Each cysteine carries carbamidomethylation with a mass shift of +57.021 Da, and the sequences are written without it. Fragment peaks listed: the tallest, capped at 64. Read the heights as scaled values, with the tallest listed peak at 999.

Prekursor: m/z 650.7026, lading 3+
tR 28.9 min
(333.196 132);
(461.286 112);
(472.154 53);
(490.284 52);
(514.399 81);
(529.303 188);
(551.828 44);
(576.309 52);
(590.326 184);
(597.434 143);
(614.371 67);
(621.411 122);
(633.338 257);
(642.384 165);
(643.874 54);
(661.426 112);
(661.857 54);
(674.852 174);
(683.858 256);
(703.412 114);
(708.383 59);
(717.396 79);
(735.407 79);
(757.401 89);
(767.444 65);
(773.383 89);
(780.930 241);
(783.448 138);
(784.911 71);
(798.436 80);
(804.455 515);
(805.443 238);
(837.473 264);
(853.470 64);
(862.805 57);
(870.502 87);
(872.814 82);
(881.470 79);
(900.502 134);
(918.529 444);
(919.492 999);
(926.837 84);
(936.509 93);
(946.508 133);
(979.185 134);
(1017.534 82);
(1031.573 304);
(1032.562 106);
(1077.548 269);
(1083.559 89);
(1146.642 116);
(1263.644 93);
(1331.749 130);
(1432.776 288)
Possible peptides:
- YLIKTGELIDTIEKWK (99%)
Modifications: none
Molecular formula: C92H148N20O26
Calculated monoisotopic mass: 1949.0874 Da
Matched intensity: 48%
Bond coverage: 11 of 15
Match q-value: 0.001
Observed mass: 1949.086 Da
Fragment assignments:
- y7, 919.49
- y6, 804.46
- b8, 918.53
- y12, 1432.78
- y14^2+, 837.47
- y13^2+, 780.93
- b7, 805.44
- y4, 590.33
- b8-H2O, 900.50
- y2, 333.20
- b10, 1146.64
- y5, 703.41
- y3, 461.29
- y8, 1032.56
- y12-NH3^2+, 708.38

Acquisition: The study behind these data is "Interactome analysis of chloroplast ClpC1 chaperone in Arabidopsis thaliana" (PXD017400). Species sampled: Arabidopsis thaliana. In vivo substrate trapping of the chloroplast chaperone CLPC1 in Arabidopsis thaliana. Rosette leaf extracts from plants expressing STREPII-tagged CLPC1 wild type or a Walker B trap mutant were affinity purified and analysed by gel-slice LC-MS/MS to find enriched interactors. Digestion enzyme: trypsin. Measurements were performed with Q Exactive as the instrument.